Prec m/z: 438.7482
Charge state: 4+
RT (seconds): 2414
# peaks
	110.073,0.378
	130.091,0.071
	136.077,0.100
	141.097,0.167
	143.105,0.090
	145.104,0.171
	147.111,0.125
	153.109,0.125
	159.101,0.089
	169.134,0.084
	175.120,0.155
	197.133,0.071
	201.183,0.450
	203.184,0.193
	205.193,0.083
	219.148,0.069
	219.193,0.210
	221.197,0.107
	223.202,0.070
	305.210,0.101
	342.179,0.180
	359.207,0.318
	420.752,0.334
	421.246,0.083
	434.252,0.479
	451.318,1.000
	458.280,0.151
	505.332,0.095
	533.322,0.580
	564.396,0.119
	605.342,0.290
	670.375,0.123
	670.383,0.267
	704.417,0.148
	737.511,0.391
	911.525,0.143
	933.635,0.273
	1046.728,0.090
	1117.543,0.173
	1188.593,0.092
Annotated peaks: 451.32 y1+ +K[+304.2054], 564.40 y2+ +L, 434.25 b1+ +[+304.2054]-E, 533.32 b2+ +V, 670.38 b3+ +H, 420.75 b5++ +LG, 911.53 b6+ +A, 1117.54 b8+ +C[+45.9877]G, 1188.59 b9+ +A, 505.33 a2+, 110.07 immonium H, 305.21 cleaved tag
Matches:
1) [+304.2054]-EVHLGAC[+45.9877]GALK[+304.2054] [99%]
Formula: C62[13C]14H130N20[15N]2O20S2 | Theoretical neutral mass: 1750.9684 Da | Mass error: -2.7 ppm | Cleavages seen: 8 of 10 | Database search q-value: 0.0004 | Measured neutral mass: 1750.964 Da | Residues the ladder does not order: L4-G5, C7-G8

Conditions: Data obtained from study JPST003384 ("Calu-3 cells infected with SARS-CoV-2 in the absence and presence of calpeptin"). The sample was obtained from Homo sapiens. Peptides were produced with trypsin as the protease. For these measurements the instrument was TripleTOF 5600.